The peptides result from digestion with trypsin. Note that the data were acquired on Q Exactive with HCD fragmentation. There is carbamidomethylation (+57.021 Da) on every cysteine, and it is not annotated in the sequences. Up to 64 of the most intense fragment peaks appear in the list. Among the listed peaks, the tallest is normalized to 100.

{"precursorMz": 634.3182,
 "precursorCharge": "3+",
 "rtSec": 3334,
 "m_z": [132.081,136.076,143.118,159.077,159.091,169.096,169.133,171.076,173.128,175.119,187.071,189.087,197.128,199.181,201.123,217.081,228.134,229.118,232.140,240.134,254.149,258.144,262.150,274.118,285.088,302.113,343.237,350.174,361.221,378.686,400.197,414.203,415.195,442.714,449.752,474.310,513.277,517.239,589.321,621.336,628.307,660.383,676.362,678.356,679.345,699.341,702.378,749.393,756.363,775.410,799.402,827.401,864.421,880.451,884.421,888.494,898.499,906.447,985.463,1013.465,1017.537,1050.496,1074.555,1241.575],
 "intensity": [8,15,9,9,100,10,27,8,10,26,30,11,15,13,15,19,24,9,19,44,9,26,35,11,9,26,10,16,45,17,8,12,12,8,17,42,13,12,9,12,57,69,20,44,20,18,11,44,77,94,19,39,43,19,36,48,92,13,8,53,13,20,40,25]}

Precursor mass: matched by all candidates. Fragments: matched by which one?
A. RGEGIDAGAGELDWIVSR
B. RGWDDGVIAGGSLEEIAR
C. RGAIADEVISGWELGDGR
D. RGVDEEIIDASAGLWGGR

(A)
b and y ions matched in the spectrum: 21 for A, 1 for B, 3 for C and 4 for D.

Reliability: 90%
Interpreted peaks:
m/z 159.077: internal GE-CO
m/z 159.091: W immonium
m/z 175.119: y1
m/z 187.071: internal GE
m/z 201.123: internal ID-CO
m/z 229.118: internal ID
m/z 262.150: y2
m/z 274.118: internal DW-CO
m/z 302.113: internal DW
m/z 350.174: b7(2+)
m/z 361.221: y3
m/z 378.686: b8(2+)
m/z 400.197: b4
m/z 414.203: b9(2+)
m/z 415.195: internal LDW
m/z 442.714: b10(2+)
m/z 513.277: b5
m/z 628.307: b6
m/z 660.383: y5
m/z 699.341: b7
m/z 756.363: b8
m/z 775.410: y6
m/z 799.402: a9
m/z 827.401: b9
m/z 864.421: y17-NH3(2+)
m/z 884.421: b10
m/z 888.494: y7
m/z 985.463: a11
m/z 1013.465: b11
m/z 1017.537: y8
m/z 1074.555: y9
m/z 1241.575: b13